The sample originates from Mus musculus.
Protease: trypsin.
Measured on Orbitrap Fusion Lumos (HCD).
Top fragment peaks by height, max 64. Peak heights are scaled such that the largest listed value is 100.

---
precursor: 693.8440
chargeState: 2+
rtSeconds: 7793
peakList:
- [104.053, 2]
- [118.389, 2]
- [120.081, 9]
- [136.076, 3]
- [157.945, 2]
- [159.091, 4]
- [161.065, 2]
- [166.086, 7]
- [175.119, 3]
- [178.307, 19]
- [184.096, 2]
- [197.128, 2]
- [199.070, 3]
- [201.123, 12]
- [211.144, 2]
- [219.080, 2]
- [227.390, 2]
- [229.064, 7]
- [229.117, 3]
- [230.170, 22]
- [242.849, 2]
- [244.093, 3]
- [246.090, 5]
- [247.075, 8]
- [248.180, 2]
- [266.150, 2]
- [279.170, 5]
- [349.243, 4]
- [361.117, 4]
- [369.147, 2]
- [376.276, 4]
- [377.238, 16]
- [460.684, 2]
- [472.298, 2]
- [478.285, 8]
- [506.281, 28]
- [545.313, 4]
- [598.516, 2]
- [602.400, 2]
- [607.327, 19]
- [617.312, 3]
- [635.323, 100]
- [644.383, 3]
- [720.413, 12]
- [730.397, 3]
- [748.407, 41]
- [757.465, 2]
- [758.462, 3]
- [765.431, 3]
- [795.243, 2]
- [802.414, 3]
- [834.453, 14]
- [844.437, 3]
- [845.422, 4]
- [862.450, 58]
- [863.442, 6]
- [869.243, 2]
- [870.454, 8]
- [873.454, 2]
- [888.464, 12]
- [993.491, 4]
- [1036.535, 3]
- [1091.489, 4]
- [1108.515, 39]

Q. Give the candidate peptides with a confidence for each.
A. (tmt)-FEELNMDLF
Chance of being right: 99%

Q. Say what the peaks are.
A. 104.05 (imm. M), 120.08 (imm. F), 166.09 (y1), 201.12 (int DL-28), 219.08 (int MD-28), 229.12 (int DL), 230.17 (whole tag), 246.09 (int NM), 247.08 (int MD), 279.17 (y2), 349.24 (a1), 361.12 (int NMD), 377.24 (b1), 478.29 (a2), 506.28 (b2), 607.33 (a3), 617.31 (b3-18), 635.32 (b3), 720.41 (a4), 730.40 (b4-18), 748.41 (b4), 834.45 (a5), 844.44 (b5-18), 845.42 (b5-17), 862.45 (b5), 993.49 (b6), 1091.49 (b7-17), 1108.52 (b7)

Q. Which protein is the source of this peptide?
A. Endoplasmic reticulum chaperone BiP (Hspa5, P20029), residues 328 to 336.

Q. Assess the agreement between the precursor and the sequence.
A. Since the calculated m/z is 693.8443, the error works out to -0.4 ppm.

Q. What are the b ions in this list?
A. b1, b2, b3, b4, b5, b6 and b7.